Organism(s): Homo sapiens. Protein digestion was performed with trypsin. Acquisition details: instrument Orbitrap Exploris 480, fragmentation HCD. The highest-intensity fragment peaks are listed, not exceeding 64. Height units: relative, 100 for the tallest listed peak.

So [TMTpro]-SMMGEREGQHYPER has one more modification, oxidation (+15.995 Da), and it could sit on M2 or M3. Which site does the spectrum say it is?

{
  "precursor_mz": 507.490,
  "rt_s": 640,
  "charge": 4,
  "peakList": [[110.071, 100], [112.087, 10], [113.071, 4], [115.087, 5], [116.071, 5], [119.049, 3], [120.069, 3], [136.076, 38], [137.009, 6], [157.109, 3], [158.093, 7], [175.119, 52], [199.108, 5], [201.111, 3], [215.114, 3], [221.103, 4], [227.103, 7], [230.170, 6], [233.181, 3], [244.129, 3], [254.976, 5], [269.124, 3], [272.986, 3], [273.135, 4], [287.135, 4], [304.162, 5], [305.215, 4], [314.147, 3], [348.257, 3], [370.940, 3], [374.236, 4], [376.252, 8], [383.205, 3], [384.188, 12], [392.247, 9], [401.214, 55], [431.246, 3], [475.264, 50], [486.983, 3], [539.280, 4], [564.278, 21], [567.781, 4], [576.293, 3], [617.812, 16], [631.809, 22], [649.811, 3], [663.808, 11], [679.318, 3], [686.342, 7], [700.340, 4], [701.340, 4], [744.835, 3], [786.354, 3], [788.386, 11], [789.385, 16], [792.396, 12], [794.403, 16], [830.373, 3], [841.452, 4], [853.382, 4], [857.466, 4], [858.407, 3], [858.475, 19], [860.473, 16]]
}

The ion evidence from b2 at 539.280 and y12^2 at 744.835 matches a modified M2 and not a modification on M3. The site of modification is M2; the peptide is [TMTpro]-SM[Oxidation]MGEREGQHYPER.

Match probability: 95%
Fragment matches:
175.12	y1
304.16	y2
401.21	y3
201.11	y3^2
564.28	y4
701.34	y5
679.32	y11^2
744.84	y12^2
392.25	b1
539.28	b2
663.81	b9^2
157.11	y1-H2O
158.09	y1-NH3
287.14	y2-NH3
383.21	y3-H2O
384.19	y3-NH3
199.11	PE-CO internal
227.10	PE internal
110.07	Imm-H
112.09	Imm-R-NH3
136.08	Imm-Y
305.22	intact tag